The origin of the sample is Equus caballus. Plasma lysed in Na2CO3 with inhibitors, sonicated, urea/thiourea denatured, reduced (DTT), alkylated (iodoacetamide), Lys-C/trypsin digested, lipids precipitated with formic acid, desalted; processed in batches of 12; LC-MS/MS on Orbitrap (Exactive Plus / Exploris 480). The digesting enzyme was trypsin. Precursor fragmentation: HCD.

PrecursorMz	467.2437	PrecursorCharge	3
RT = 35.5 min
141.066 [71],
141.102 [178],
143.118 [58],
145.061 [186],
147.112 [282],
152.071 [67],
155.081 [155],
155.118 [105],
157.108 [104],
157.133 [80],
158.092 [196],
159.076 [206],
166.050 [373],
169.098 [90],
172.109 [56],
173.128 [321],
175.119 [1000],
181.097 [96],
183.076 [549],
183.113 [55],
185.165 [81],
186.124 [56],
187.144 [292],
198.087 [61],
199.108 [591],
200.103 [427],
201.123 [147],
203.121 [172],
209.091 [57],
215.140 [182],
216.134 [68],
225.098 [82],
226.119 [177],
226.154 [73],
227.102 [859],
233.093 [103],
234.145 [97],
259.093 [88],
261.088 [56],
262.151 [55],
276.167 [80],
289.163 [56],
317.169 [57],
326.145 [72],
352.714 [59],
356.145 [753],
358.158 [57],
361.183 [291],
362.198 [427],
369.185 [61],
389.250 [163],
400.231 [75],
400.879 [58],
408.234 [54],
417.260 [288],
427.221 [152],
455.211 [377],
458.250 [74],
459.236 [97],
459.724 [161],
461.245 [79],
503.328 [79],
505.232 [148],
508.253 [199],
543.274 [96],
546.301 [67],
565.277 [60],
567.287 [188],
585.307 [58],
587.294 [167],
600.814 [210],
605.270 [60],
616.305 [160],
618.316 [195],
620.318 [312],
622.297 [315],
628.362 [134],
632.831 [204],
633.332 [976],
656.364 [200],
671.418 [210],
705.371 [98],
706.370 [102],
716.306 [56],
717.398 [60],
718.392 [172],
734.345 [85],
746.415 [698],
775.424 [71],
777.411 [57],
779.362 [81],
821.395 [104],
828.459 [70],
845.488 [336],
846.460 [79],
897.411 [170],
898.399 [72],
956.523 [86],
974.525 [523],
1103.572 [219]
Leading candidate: AQPEEVISEGRGK (confidence 99%)
Mods: none
Calculated mass: 1398.7103 Da
Bond coverage: 9 of 12
From protein: Sulfurtransferase (MPST, A0A9L0RW88)
Neutral mass: 1398.709 Da
Residues whose order the peaks leave open: A1-Q2, G10-G12
Annotation:
147.112 y1
172.109 a2
183.076 b2-NH3
186.124 y2-H2O
200.103 b2
317.169 y6²⁺
356.145 int PEE
358.158 int EEV
400.231 y4-NH3
400.879 y11³⁺
417.260 y4
455.211 int PEEV
461.245 prec-H2O³⁺
546.301 y5
600.814 y11²⁺
616.305 y6-NH3
633.332 y6
746.415 y7
828.459 y8-NH3
845.488 y8
956.523 y9-H2O
974.525 y9
1103.572 y10